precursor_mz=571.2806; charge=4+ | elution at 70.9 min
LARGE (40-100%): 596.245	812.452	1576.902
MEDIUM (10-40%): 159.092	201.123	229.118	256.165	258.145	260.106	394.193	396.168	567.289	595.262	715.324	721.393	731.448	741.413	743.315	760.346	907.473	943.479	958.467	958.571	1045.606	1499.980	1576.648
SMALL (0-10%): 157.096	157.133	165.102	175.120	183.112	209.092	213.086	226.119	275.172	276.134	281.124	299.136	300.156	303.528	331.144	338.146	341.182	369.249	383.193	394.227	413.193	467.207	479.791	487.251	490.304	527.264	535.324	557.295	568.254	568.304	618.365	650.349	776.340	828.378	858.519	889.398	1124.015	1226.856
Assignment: QFHAEFFQPDKWADLFQK - 99%
Molecular formula: C110H148N26O28
Calculated monoisotopic mass: 2281.0956 Da
Error: -1.0 ppm
Intensity explained: 34%
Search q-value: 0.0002
Protein match: alpha-L-fucosidase (A0A3Q0KP50)
Neutral mass: 2281.093 Da
Order not fixed by the main ion series: Q1-F2, A4-E5, F7-K11, L15-F16, Q17-K18
Ions assigned:
- 596.245: b5-NH3
- 743.315: b6-NH3
- 258.145: y2-NH3
- 396.168: b3-NH3
- 159.092: immonium W
- 907.473: y7
- 721.393: y6
- 595.262: b5-H2O
- 567.289: y9-NH3²⁺
- 760.346: b6
- 650.349: y5
- 535.324: y4
- 467.207: b4-NH3
- 338.146: internal HAE
- 300.156: internal ADL
- 527.264: internal PDKW
- 557.295: y13³⁺
- 889.398: b7-H2O
- 276.134: b2
- 341.182: internal PDK
- 275.172: y2
- 413.193: b3

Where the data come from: Species of origin: Schistosoma mansoni. Conditions of this sample: material: esophageal fragment; time: adult, 45 days after mouse infection. Digestion enzyme: trypsin.